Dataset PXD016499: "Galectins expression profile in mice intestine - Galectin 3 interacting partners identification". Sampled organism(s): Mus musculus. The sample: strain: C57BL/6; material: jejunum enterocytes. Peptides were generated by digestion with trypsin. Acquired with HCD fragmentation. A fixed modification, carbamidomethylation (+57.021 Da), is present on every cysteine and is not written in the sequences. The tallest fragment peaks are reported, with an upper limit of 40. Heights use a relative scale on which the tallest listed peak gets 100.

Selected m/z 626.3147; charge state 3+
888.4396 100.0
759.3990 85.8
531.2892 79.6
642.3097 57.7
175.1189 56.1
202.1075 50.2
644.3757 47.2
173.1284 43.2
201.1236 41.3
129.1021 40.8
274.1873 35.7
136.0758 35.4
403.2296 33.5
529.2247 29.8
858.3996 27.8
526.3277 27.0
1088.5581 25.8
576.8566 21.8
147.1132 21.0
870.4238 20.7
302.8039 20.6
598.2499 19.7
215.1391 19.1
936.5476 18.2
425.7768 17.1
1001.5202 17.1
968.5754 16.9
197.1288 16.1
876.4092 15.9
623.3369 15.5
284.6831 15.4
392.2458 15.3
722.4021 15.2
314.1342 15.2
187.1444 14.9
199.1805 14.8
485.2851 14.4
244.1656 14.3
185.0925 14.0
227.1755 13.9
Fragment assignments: 173.13 (internal SI-CO); 175.12 (y1); 185.09 (b2); 201.12 (internal SI); 274.19 (y2); 314.13 (b3); 403.23 (y3); 529.22 (b5); 531.29 (y4); 642.31 (b6); 644.38 (y5); 759.40 (y6); 858.40 (b8-H2O); 870.42 (y7-H2O); 876.41 (b8); 888.44 (y7); 1001.52 (y8); 1088.56 (y9)
Proposed peptides:
1) SPESQLFSIEDIQEVR: 0.99
Modified residues: none | Monoisotopic mass: 1875.9214 Da | Precursor error: +0.5 ppm | Explained intensity: 62% | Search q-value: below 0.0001 | Source protein: 1-phosphatidylinositol 4,5-bisphosphate phosphodiesterase delta-1 (Plcd1, Q8R3B1) | Organism: Mus musculus | Precursor neutral mass: 1875.922 Da